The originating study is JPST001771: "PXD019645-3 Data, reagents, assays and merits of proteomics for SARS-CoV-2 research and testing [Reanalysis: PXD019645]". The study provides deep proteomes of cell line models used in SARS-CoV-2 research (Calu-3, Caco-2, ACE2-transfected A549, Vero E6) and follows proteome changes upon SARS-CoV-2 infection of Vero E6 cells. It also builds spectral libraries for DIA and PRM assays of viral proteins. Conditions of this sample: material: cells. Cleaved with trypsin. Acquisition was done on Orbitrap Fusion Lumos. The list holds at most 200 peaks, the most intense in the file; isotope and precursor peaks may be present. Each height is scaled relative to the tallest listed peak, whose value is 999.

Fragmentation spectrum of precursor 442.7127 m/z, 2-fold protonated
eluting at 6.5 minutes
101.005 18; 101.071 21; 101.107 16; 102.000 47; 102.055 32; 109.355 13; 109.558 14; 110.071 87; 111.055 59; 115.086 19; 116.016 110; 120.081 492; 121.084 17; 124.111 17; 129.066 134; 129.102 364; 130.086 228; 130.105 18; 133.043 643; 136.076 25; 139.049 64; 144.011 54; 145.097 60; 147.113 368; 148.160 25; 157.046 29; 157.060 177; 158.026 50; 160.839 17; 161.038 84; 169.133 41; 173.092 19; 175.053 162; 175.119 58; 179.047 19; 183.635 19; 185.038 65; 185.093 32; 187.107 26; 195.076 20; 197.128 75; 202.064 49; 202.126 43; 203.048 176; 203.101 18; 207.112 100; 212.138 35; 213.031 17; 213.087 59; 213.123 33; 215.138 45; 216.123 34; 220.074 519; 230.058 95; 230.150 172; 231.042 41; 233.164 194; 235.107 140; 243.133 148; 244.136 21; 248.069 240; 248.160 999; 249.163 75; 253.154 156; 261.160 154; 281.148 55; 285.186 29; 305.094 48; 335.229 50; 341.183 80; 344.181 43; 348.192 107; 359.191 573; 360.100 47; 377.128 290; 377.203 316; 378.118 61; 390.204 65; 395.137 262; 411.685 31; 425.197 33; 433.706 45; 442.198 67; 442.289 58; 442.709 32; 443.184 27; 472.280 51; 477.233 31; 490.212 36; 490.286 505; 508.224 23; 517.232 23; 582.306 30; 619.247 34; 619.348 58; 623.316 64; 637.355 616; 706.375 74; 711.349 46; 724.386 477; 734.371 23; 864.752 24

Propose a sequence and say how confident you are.
C[Carbamidomethyl]SFLETK, very high

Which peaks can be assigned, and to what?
[(101.107, "imm K"), (102.055, "imm E"), (120.081, "imm F"), (121.084, "imm F isotope"), (129.102, "y1-H2O+"), (130.086, "y1-NH3+"), (130.105, "y1-H2O+ isotope"), (133.043, "a1+"), (147.113, "y1+"), (207.112, "internal SF-CO"), (215.138, "internal LE-CO"), (220.074, "a2+"), (230.058, "b2-H2O+"), (230.150, "y2-H2O+"), (233.164, "internal FL-CO"), (235.107, "internal SF"), (243.133, "internal LE"), (244.136, "internal LE isotope"), (248.069, "b2+"), (248.160, "y2+"), (249.163, "y2+ isotope"), (261.160, "internal FL"), (344.181, "internal LET"), (348.192, "internal SFL"), (359.191, "y3-H2O+"), (377.128, "b3-H2O+"), (377.203, "y3+"), (390.204, "internal FLE"), (395.137, "b3+"), (433.706, "precursor-H2O++"), (442.709, "precursor++"), (472.280, "y4-H2O+"), (477.233, "internal SFLE"), (490.212, "b4-H2O+"), (490.286, "y4+"), (508.224, "b4+"), (619.247, "b5-H2O+"), (619.348, "y5-H2O+"), (637.355, "y5+"), (706.375, "y6-H2O+"), (724.386, "y6+")]

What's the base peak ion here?
m/z 248.160 corresponds to y2+, i.e. the last 2 residues (TK), charge 1+.

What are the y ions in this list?
y1, y2, y3, y4, y5 and y6.